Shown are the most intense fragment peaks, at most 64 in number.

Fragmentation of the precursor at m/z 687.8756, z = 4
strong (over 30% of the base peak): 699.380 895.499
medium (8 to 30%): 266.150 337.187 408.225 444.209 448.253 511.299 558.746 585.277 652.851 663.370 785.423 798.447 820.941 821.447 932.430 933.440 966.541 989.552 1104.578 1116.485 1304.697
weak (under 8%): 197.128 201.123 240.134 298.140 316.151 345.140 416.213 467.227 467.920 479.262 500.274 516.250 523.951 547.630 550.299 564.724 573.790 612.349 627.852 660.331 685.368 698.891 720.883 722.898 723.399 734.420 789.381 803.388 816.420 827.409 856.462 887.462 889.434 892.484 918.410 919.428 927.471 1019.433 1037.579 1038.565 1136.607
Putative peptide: VTDPASIGRPAAPAPPAAAAAPVSTPAAPR (prob. 0.90)
Modifications: none | Monoisotopic mass: 2747.4719 Da | Mass error: +0.5 ppm | Matched intensity: 62% | Bond coverage: 13 of 29 | Organism: Ectocarpus siliculosus | Measured neutral mass: 2747.473 Da | Residues the ladder does not order: V1-T2, P4-A12, P13-A14, P15-A17, P26-R30
Identified fragments:
- 197.128: int. PV
- 201.123: b2
- 240.134: int. PAA
- 266.150: int. PAP
- 298.140: b3-18
- 316.151: b3
- 337.187: int. PAAP
- 408.225: int. PAAPA
- 448.253: y9^2
- 479.262: int. PPAAAA
- 511.299: y5
- 612.349: y6
- 652.851: b14^2
- 699.380: y7
- 722.898: y16^2
- 723.399: y16^2 M+1
- 785.423: b17^2
- 798.447: y8
- 820.941: b18^2
- 821.447: b18^2 M+1
- 856.462: b19^2
- 895.499: y9
- 966.541: y10
- 1037.579: y11
- 1136.607: b12
- 1304.697: b14

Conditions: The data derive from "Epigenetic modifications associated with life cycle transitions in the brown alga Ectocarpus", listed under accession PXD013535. Sample organism: Ectocarpus siliculosus. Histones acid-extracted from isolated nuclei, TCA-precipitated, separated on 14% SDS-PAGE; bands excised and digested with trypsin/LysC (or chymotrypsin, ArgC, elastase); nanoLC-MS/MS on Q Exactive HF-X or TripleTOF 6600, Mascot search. Sample conditions: strain: Ec32; material: histones from isolated nuclei; extract: acid-extracted histones, SDS-PAGE gel band, protease digest. Digested with trypsin. Peptides were fragmented with HCD and the spectra were recorded on Q Exactive HF-X.